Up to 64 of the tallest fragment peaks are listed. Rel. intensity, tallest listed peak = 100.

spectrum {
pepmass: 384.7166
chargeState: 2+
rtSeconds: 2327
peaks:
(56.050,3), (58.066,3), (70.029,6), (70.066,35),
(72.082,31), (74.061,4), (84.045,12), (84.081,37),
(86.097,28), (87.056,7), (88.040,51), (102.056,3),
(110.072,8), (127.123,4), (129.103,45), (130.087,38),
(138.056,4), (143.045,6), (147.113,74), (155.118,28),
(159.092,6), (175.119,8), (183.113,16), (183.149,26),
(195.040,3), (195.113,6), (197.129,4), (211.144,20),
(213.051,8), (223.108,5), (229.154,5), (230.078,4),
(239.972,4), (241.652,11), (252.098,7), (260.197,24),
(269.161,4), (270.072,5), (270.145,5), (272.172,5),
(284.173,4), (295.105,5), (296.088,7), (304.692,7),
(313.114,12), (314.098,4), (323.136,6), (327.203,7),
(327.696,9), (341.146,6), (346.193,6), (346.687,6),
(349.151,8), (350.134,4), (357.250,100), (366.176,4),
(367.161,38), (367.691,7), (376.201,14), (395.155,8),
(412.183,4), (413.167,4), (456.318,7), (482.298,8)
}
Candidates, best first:
#1 AEPNPLK (fair, 70%)
#2 other (speculative, 30%)
Neutral mass: 767.419 Da
Annotated peaks:
immonium P 70.066
immonium E-H2O 84.045
immonium K-NH3 84.081
immonium L/I 86.097
immonium N 87.056
immonium E 102.056
y1-H2O 129.103
y1-NH3 130.087
y1 147.113
y2 260.197
a3 270.145
EPN-H2O internal 323.136
EPN internal 341.146
y3 357.250
parent-NH3²⁺ 376.201
b4-NH3 395.155
b4 412.183

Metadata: Species in the dataset: Homo sapiens and Mus musculus. Enzyme used for proteolysis: trypsin. The mass spectrometer was Q Exactive.